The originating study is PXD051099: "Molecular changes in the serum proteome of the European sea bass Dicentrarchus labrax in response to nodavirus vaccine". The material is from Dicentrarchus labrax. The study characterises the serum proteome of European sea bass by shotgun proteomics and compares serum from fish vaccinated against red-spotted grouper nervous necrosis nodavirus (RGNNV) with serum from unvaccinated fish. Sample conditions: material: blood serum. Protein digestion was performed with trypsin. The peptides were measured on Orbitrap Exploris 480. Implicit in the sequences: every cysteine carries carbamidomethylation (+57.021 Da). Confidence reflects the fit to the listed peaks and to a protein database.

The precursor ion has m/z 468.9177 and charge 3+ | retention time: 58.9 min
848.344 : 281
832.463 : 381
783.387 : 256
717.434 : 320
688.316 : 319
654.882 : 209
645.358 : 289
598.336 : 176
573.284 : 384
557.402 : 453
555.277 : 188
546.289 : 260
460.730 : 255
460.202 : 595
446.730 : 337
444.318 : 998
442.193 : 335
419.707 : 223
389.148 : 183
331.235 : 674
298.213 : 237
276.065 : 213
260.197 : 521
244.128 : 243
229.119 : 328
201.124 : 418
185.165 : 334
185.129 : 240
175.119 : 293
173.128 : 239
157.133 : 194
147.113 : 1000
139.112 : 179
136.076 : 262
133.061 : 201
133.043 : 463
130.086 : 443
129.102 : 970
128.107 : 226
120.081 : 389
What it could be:
1) KDN[Deamidated]TIDCIIAIK, probability 95%
PTMs: deamidation on N3 | Chemical formula: C60H105N15O21S | Theoretical neutral mass: 1403.7330 Da | Mass error: -1.2 ppm | Share of listed intensity explained: 72% | Cleavages seen: 9 of 11 | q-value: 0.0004 | Measured neutral mass: 1403.731 Da
Peak identities:
129.102  y1-H2O
130.086  y1-NH3
133.043  C(cam) immonium
147.113  y1
157.133  internal IA-CO
185.129  internal IA
201.124  internal ID-CO
229.119  internal ID
244.128  b2
260.197  y2
276.065  internal DC
298.213  internal IIA
331.235  y3
389.148  internal IDC
442.193  b4-H2O
444.318  y4
460.202  b4
555.277  b5-H2O
557.402  y5
573.284  b5
688.316  b6
717.434  y6
832.463  y7
848.344  b7